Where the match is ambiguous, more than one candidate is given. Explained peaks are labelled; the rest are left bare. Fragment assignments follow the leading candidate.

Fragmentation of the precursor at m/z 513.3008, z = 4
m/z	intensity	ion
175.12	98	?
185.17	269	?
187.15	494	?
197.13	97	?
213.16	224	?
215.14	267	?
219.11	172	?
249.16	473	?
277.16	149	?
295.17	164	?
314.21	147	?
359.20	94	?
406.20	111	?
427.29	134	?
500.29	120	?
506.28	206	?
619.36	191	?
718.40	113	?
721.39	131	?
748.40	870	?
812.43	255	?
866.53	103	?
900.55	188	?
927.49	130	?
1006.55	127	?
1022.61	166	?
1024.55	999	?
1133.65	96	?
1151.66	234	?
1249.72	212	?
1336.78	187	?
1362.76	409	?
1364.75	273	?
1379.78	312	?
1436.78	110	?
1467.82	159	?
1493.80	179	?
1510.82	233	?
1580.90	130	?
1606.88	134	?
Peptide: unidentified

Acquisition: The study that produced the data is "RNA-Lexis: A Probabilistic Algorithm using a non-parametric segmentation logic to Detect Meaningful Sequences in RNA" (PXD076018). In terms of species, the sample is from Homo sapiens. The protease used was trypsin. Instrument | Orbitrap Exploris 480. Multiply charged fragments may be listed at their singly charged m/z, since the data were charge-deconvoluted.